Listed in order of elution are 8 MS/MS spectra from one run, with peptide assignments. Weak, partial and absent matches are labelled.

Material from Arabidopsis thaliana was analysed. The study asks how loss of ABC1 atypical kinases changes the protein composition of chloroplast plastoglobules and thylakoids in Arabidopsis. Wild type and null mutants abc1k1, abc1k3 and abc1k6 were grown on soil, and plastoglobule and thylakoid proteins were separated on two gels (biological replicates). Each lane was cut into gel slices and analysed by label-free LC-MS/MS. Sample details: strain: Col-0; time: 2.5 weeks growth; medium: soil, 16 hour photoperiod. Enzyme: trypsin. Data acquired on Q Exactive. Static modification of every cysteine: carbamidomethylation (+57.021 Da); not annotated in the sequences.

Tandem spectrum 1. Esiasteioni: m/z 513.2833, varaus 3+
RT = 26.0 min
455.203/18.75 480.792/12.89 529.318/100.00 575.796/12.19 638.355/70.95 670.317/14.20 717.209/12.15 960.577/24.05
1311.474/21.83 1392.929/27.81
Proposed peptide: YVMSPPIRPVGHGK
How sure: toss-up
Observed mass: 1536.828 Da
Peaks accounted for: y9²⁺ (480.792), y10²⁺ (529.318), y12²⁺ (638.355), y9 (960.577)

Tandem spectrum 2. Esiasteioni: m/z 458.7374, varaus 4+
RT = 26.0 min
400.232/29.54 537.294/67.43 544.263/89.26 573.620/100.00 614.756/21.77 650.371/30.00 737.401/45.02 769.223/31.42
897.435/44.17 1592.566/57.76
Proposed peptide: LAQDGHTVICSIHQPR
How sure: very likely
Modifications: only the fixed ones | Observed mass: 1830.920 Da
Peaks accounted for: y3 (400.232), y4 (537.294), y15³⁺ (573.620), y5 (650.371), y6 (737.401), y7 (897.435)

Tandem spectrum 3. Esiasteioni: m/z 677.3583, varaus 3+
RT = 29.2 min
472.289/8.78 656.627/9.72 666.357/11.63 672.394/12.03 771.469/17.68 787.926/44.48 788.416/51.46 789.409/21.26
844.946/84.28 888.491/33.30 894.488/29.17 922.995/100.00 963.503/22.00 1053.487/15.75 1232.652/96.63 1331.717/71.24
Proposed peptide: NAGVNGSVVSEKVLSNDNVK
How sure: very likely
Modifications: none | Organism: Arabidopsis thaliana | Observed mass: 2029.053 Da
Peaks accounted for: y12²⁺ (666.357), y15²⁺ (787.926), y7 (789.409), y16²⁺ (844.946), y8 (888.491), y17²⁺ (894.488), y18²⁺ (922.995), y11 (1232.652), y12 (1331.717)

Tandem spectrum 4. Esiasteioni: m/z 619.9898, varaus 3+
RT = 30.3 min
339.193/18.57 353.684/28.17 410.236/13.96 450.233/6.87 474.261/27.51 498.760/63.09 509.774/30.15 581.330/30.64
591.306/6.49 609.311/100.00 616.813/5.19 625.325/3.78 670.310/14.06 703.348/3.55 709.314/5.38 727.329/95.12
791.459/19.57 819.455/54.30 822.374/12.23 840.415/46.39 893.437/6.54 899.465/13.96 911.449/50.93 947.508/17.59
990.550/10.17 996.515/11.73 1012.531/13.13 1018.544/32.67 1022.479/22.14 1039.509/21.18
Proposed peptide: RHESVPLQAIGSSFSDK
How sure: very likely
Modifications: none | Observed mass: 1856.948 Da
Peaks accounted for: b6²⁺ (353.684), b8²⁺ (474.261), b9²⁺ (509.774), b5-H2O (591.306), b5 (609.311), y12-NH3²⁺ (616.813), y12²⁺ (625.325), y6 (670.310), y7-H2O (709.314), y7 (727.329), a7 (791.459), b7 (819.455), y8 (840.415), y9-H2O (893.437), y9 (911.449), b8 (947.508), a9 (990.550), b9 (1018.544), y10-NH3 (1022.479), y10 (1039.509)

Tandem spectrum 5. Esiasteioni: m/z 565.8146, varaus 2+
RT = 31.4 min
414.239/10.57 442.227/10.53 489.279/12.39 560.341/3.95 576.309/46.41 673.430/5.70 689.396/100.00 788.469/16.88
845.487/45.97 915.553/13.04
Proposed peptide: GDLGVLSTAAAR
How sure: very likely
Modifications: none | Observed mass: 1129.615 Da
Peaks accounted for: y9-H2O²⁺ (414.239), b5 (442.227), y5 (489.279), y6 (576.309), y7 (689.396), y8 (788.469), y9 (845.487)

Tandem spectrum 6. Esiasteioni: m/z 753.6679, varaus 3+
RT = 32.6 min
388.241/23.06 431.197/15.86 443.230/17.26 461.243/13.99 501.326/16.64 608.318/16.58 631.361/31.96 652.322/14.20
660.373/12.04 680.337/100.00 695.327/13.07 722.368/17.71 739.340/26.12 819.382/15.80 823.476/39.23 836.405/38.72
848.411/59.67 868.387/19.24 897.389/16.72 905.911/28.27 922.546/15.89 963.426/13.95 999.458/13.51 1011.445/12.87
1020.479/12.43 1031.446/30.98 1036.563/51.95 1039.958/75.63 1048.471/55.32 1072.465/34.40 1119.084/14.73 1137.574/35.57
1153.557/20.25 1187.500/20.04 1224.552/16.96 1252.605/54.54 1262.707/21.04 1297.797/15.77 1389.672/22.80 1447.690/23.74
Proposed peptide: YGNNNSYGHDTSLNNFQWK
How sure: near certain
Modifications: none | Observed mass: 2257.982 Da
Peaks accounted for: y3 (461.243), y4 (608.318), y11²⁺ (695.327), y5 (722.368), y6-NH3 (819.382), y6 (836.405), y15-NH3²⁺ (897.389), y15²⁺ (905.911), y17-NH3²⁺ (1011.445), y18-NH3²⁺ (1039.958), y18²⁺ (1048.471), y9 (1137.574), y10 (1252.605), y11 (1389.672)

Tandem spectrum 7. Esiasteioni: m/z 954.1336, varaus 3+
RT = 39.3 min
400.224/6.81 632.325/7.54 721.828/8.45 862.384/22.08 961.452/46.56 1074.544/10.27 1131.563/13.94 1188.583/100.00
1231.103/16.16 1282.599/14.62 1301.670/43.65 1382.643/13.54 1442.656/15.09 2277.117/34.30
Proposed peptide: AASAVADNGTKEEESVLGGIVDDAEEGVK
How sure: very likely
Modifications: none | Observed mass: 2859.379 Da
Peaks accounted for: b5 (400.224), y6 (632.325), b15-H2O²⁺ (721.828), y8 (862.384), y9 (961.452), y10 (1074.544), y11 (1131.563), y12 (1188.583), y24²⁺ (1231.103), y13 (1301.670), b15-H2O (1442.656)

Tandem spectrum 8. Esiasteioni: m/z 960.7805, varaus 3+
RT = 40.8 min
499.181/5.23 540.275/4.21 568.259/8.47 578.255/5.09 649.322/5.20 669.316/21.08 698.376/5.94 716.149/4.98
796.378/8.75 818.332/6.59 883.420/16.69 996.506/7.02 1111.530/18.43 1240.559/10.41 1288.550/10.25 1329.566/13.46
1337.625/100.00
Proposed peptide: QVGGGWLAQDSDDLTPEDISFNSVSDK
How sure: very likely
Modifications: none | Observed mass: 2879.320 Da
Peaks accounted for: b6-NH3 (568.259), y6 (649.322), y12²⁺ (669.316), y7 (796.378), y8 (883.420), y9 (996.506), y10 (1111.530), y11 (1240.559), b13 (1329.566), y12 (1337.625)